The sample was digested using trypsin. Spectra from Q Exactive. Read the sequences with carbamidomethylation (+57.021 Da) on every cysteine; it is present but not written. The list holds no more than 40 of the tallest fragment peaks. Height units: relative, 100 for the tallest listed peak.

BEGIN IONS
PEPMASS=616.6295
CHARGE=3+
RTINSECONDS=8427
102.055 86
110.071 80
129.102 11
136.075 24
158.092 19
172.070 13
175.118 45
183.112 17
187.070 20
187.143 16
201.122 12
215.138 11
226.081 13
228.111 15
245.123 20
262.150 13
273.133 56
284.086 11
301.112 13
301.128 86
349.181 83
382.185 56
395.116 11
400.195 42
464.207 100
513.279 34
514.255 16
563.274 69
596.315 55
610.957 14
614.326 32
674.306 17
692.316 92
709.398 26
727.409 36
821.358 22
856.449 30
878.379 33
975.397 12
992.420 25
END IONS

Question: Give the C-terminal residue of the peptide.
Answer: R = arginine.

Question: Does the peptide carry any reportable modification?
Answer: No, none to report.

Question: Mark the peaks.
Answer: 175.118: y(1) | 262.150: y(2) | 349.181: y(3) | 464.207: y(4) | 563.274: y(5) | 692.316: y(6) | 821.358: y(7) | 878.379: y(8) | 992.420: y(9) | 301.128: b(2) | 400.195: b(3) | 513.279: b(4) | 614.326: b(5) | 727.409: b(6) | 856.449: b(7) | 158.092: y(1)-NH3 | 245.123: y(2)-NH3 | 674.306: y(6)-H2O | 975.397: y(9)-NH3 | 382.185: b(3)-H2O | 596.315: b(5)-H2O | 709.398: b(6)-H2O | 273.133: a(2) | 610.957: parent-NH3+++ | 172.070: internal-NG | 187.070: internal-GE | 187.143: internal-LT-CO | 215.138: internal-LT | 301.112: internal-ENG | 102.055: Imm-E | 110.071: Imm-H | 136.075: Imm-Y

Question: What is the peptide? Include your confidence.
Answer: HYVLTLENGEEVDSSR, confident